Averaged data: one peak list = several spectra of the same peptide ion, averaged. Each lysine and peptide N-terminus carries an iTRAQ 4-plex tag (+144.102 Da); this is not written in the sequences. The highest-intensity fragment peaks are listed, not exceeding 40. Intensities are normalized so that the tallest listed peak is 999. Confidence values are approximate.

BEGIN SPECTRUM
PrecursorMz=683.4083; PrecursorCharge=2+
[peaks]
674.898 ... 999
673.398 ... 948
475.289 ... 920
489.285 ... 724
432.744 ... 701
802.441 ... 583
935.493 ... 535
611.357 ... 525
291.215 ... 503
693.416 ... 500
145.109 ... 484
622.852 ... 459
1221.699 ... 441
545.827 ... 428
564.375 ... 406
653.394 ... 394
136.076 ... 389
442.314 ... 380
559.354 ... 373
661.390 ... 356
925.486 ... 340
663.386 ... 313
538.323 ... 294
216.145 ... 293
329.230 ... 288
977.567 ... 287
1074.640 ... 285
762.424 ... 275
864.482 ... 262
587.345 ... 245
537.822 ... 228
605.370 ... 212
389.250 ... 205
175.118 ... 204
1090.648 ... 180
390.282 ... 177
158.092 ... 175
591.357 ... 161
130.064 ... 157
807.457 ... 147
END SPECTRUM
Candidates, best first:
1. FKENGLITR, 99%
Modified residues: only the fixed ones
Molecular formula: C56[13C]6H104N16[15N]2O16
Monoisotopic mass: 1364.8020 Da
Backbone bonds with an ion: 8 of 8
Protein: Ornithine aminotransferase (OAT, Q6LFH8)
Position in protein: 368-376
Peaks accounted for: 145.11 is whole tag, 158.09 is y1-NH3+, 175.12 is y1+, 389.25 is y3+, 432.74 is b5++, 489.29 is b6++, 537.82 is y8++, 538.32 is y8++ 13C, 545.83 is b7++, 559.35 is y5+, 564.38 is b2+, 587.35 is b8-H2O++, 673.40 is y6+, 674.90 is parent-NH3++, 693.42 is b3+, 802.44 is y7+, 807.46 is b4+, 864.48 is b5+, 977.57 is b6+, 1074.64 is y8+, 1090.65 is b7+

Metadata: The sample is from Plasmodium falciparum. Fragmented by HCD.